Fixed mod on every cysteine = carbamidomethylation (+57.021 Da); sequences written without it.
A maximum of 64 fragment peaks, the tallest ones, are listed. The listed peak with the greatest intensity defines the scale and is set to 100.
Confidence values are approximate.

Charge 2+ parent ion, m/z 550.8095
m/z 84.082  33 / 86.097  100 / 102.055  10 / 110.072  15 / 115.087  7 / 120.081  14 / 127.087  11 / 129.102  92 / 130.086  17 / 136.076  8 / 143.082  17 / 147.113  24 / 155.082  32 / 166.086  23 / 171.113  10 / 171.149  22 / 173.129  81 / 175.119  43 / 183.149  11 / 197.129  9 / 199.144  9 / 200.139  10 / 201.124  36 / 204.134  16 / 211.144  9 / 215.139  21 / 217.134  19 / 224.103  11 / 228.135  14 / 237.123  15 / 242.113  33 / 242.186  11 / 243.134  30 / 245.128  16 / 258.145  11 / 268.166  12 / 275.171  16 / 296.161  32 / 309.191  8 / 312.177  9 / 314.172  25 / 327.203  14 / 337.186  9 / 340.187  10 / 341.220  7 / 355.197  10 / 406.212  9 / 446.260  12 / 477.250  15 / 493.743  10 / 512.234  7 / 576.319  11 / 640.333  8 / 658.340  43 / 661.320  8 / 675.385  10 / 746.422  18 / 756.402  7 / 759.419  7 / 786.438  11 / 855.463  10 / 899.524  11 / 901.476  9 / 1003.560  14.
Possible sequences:
#1 PGSIAVVAMAGK | near certain
Elemental formula: C48H85N13O14S | Monoisotopic mass: 1099.6060 Da | Mass error: -1.4 ppm | Backbone bonds with an ion: 11 of 11 | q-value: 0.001 | Protein: Fructose-1,6-bisphosphatase (glpX, Q1D3Z7) | Location: 100-111 | Species: Myxococcus xanthus | Residues whose order the peaks leave open: none
Marked peaks: 147.113 y1; 204.134 y2; 275.171 y3; 406.212 y4; 477.250 y5; 576.319 y6; 675.385 y7; 746.422 y8; 1003.560 y11; 155.082 b2; 242.113 b3; 355.197 b4; 129.102 y1-H2O; 130.086 y1-NH3; 258.145 y3-NH3; 224.103 b3-H2O; 337.186 b4-H2O; 127.087 a2; 327.203 a4; 341.220 internal AVVA; 84.082 immonium K-NH3; 86.097 immonium L/I

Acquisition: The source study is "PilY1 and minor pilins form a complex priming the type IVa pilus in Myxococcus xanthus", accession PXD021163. The analysed material came from Myxococcus xanthus DK 1622. Sample details: strain: DK1622 derivative. Digestion was done with trypsin. These spectra were measured on Q Exactive.